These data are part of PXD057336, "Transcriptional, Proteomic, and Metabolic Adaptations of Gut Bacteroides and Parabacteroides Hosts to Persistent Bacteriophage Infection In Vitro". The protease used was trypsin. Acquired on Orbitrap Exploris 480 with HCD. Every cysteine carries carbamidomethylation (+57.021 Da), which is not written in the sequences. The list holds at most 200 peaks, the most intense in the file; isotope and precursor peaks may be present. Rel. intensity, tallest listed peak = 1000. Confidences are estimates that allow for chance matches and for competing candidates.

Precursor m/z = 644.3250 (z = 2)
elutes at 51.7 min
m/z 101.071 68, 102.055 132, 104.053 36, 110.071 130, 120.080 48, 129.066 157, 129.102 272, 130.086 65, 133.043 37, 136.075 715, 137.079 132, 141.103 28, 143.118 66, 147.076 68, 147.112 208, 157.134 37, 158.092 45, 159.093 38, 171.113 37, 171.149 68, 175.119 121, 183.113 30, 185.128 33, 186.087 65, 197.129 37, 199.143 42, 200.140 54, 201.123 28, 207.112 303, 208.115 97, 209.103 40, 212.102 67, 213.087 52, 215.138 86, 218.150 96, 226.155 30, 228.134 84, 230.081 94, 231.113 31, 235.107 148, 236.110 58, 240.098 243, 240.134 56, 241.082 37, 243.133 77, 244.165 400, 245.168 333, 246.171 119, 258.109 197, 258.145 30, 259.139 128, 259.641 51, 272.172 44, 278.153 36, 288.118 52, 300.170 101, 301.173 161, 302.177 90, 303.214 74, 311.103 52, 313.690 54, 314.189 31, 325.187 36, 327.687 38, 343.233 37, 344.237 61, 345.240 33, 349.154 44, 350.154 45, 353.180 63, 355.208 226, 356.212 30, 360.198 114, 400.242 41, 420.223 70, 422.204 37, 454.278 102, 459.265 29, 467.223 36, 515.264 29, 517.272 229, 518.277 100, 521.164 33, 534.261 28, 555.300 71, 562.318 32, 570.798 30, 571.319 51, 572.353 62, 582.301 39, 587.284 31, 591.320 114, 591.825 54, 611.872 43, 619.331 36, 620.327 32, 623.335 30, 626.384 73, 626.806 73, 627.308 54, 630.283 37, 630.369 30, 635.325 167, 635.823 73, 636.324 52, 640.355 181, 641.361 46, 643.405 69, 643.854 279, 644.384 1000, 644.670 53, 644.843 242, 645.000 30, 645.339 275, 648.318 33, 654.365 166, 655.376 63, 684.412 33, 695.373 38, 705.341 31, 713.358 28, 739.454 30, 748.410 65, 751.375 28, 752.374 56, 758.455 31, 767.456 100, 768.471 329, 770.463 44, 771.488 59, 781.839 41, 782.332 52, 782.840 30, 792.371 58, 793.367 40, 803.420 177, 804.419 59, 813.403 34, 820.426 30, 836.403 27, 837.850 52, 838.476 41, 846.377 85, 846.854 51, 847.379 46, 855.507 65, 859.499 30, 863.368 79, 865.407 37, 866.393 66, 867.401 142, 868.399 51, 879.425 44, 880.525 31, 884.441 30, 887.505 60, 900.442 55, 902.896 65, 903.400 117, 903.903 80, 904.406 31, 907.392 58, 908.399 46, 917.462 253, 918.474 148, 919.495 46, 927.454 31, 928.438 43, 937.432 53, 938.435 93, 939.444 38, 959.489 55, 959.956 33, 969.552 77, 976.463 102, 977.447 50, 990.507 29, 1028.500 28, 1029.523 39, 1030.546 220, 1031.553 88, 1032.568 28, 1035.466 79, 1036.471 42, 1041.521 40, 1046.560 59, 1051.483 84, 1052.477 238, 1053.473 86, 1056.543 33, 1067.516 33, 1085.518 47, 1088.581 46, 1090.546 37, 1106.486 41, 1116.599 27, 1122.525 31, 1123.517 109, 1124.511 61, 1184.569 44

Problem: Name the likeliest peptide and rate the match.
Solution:
  EQLNYWVHAK [99%]

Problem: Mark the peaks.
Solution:
- Imm-Y, 136.075
- y1-H2O, 129.102
- y7, 917.462
- b2-H2O, 240.098
- y3, 355.208
- y8, 1030.546
- y1, 147.112
- b2, 258.109
- y5, 640.355
- y6, 803.420
- parent-H2O^2+, 635.325
- y7 13C, 918.474
- a1, 102.055
- Imm-Y 13C, 137.079
- Imm-H, 110.071
- y4, 454.278
- y2, 218.150
- y8 13C, 1031.553
- parent-H2O^2+ 13C, 635.823
- Imm-Q, 101.071
- y1-NH3, 130.086
- b3-H2O, 353.180
- y6 13C, 804.419
- y7-NH3, 900.442
- y2-H2O, 200.140
- parent-H2O^2+ 13C2, 636.324
- y5 13C, 641.361
- Imm-W, 159.093
- b5-H2O, 630.283
- b2-NH3, 241.082
- b4-H2O, 467.223
- y5-NH3, 623.335
- y3 13C, 356.212
- y2-NH3, 201.123

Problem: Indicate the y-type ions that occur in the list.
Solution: y1, y2, y3, y4, y5, y6, y7 and y8.

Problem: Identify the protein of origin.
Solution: (2E,6E)-farnesyl diphosphate synthase (BILFYP9_00506, A0A6N2R6W4, Bacteroides intestinalis), residues 251 to 260; the same sequence is also encoded elsewhere (other genes: 1).

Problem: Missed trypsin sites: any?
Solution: None were missed.

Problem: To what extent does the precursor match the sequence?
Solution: The calculated m/z equals 644.3277; accordingly, the error equals -4.1 ppm.